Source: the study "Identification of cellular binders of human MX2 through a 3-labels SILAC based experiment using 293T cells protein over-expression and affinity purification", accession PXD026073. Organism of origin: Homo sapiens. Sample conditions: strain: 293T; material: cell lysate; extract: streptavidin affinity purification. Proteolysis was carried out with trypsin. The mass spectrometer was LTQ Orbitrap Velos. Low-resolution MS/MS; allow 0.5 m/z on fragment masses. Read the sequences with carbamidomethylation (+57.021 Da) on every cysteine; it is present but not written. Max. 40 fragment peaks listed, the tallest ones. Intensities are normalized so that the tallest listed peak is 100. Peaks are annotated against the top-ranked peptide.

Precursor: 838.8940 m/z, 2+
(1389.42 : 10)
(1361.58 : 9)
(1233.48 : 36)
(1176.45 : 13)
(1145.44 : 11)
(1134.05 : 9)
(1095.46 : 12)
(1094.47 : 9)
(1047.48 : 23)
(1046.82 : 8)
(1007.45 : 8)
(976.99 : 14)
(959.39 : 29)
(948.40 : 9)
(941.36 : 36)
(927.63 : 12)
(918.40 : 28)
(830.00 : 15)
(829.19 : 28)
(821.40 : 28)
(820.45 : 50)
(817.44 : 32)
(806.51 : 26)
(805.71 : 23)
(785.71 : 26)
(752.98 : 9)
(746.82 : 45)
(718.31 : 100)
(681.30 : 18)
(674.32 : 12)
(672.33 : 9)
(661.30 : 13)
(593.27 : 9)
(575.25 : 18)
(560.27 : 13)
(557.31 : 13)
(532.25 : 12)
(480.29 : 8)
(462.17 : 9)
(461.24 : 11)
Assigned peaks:
532.25: y4
661.30: y5 +E
718.31: y6 +G
817.44: y7 +V
918.40: y8 +T
1047.48: y9 +E
1176.45: y10 +E
1233.48: y11 +G
1361.58: y12 +Q
681.30: y12^2+
746.82: y13^2+ +M
959.39: b9
1145.44: b11 +GE
1389.42: b13 +ED
672.33: y12-18^2+
941.36: b9-18
Interpretation: ALMQGEETVGEEDIR, confident, 99%
Intensity explained: 53%
Cleavages seen: 11 of 14
Measured neutral mass: 1675.773 Da
Specificity: one end was not made by the enzyme
Order taken from the database: A1-L2, E12-D13, I14-R15